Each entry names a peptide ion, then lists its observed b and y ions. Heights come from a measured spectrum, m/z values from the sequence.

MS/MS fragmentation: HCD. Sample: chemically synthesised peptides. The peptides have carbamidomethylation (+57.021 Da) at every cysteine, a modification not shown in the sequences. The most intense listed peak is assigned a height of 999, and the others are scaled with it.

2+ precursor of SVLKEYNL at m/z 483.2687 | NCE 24
132.10 180 y1
187.11 500 b2
246.14 70 y2
300.19 40 b3
390.22 30 y6(2+)
409.21 40 y3
417.72 60 b7(2+)
428.29 10 b4
439.75 20 y7(2+)
538.25 10 y4
557.33 30 b5
666.35 180 y5
720.39 130 b6
779.43 999 y6
834.44 320 b7

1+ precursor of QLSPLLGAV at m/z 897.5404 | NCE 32
189.12 80 y2
242.15 460 b2
246.14 30 y3
329.18 320 b3
359.23 240 y4
426.23 90 b4
472.31 20 y5
539.32 400 b5
569.37 999 y6
652.40 210 b6
656.40 170 y7
709.42 80 b7
780.46 90 b8

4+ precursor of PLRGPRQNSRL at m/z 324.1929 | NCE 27
339.21 20 b6(2+)
361.88 470 y9(3+)
375.24 30 y3
388.22 30 b10(3+)
399.57 999 y10(3+)
403.24 20 b7(2+)
435.75 20 y7(2+)
460.26 10 b8(2+)
464.26 60 y8(2+)
489.28 20 y4
617.34 10 y5

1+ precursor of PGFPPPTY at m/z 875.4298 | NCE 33
155.08 50 b2
283.13 40 y2
302.15 130 b3
380.18 170 y3
399.20 190 b4
477.23 769 y4
496.26 50 b5
574.29 999 y5
721.36 30 y6

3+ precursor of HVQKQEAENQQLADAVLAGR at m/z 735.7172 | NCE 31
175.12 93 y1
232.14 93 y2
237.13 349 b2
303.18 139 y3
365.19 93 b3
411.22 23 b7(2+)
416.26 232 y4
475.74 128 b8(2+)
493.29 23 b4
515.33 174 y5
532.76 93 b9(2+)
571.32 70 y11(2+)
586.37 465 y6
596.79 163 b10(2+)
660.82 174 b11(2+)
701.39 500 y7
717.36 58 b12(2+)
750.39 81 b6
752.88 23 b13(2+)
772.43 999 y8
810.39 58 b14(2+)
821.43 81 b7
885.52 651 y9
920.98 23 y17(2+)
950.47 105 b8
987.51 35 b18(2+)
1013.57 267 y10
1064.51 81 b9
1141.63 58 y11
1192.57 58 b10
1255.68 46 y12

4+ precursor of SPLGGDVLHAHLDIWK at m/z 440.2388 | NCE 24
147.11 108 y1
185.09 301 b2
298.18 72 b3
333.19 96 y2
337.70 60 y5(2+)
340.52 72 y8(3+)
355.20 36 b4
378.21 72 y9(3+)
406.23 36 y6(2+)
411.24 120 y10(3+)
412.22 48 b5
438.23 24 b13(3+)
441.75 96 y7(2+)
446.28 120 y3
449.58 84 y11(3+)
468.59 169 y12(3+)
475.92 24 b14(3+)
487.59 734 y13(3+)
510.27 457 y8(2+)
525.29 421 y14(3+)
527.25 72 b6
542.78 36 b11(2+)
557.64 205 y15(3+)
561.30 120 y4
566.82 373 y9(2+)
599.32 24 b12(2+)
616.35 144 y10(2+)
626.31 60 b7
656.84 60 b13(2+)
673.86 132 y11(2+)
702.38 277 y12(2+)
713.38 24 b14(2+)
730.89 999 y13(2+)
811.45 72 y6
882.48 60 y7
1019.54 24 y8

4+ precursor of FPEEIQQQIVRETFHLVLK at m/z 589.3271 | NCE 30
147.11 330 y1
245.13 330 b2
260.20 300 y2
305.21 170 y5(2+)
359.27 260 y3
374.17 150 b3
378.74 30 y6(2+)
429.27 30 y7(2+)
472.35 320 y4
503.21 320 b4
571.84 150 y9(2+)
580.34 120 y14(3+)
609.41 160 y5
616.30 340 b5
618.03 100 y15(3+)
621.37 559 y10(2+)
628.32 240 b15(3+)
661.05 40 y16(3+)
666.01 120 b16(3+)
677.91 739 y11(2+)
699.04 150 b17(3+)
704.06 50 y17(3+)
736.41 739 y18(3+)
736.73 999 b18(3+)
741.94 849 y12(2+)
744.36 260 b6
749.39 90 b12(2+)
756.48 100 y6
799.91 140 b13(2+)
805.97 869 y13(2+)
870.00 529 y14(2+)
872.41 40 b7
873.45 40 b14(2+)
926.54 270 y15(2+)
941.98 50 b15(2+)
991.07 190 y16(2+)
1055.59 120 y17(2+)

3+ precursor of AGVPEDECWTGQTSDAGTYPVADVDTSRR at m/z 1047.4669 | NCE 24
228.13 263 b3
260.15 158 y4(2+)
367.20 210 y6(2+)
424.71 158 y7(2+)
460.23 210 y8(2+)
519.30 105 y4
558.29 894 y10(2+)
639.83 210 y11(2+)
718.86 105 y13(2+)
733.40 53 y6
754.38 316 y14(2+)
811.89 53 y15(2+)
855.41 105 y16(2+)
905.93 263 y17(2+)
969.96 105 y18(2+)
998.47 526 y19(2+)
1049.00 578 y20(2+)
1142.04 368 y21(2+)
1222.05 316 y22(2+)
1286.57 210 y23(2+)
1344.09 263 y24(2+)
1408.61 158 y25(2+)
1457.13 999 y26(2+)

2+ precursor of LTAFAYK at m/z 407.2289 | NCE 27
147.11 120 y1
215.14 260 b2
310.18 300 y2
381.21 200 y3
528.28 250 y4
599.32 999 y5
700.37 929 y6

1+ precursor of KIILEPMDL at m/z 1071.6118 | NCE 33
242.19 110 b2
247.13 90 y2
355.27 300 b3
378.17 100 y3
468.35 210 b4
475.22 929 y4
597.40 999 b5
604.26 90 y5
694.45 60 b6
717.35 30 y6
825.49 50 b7
830.43 30 y7
940.52 90 b8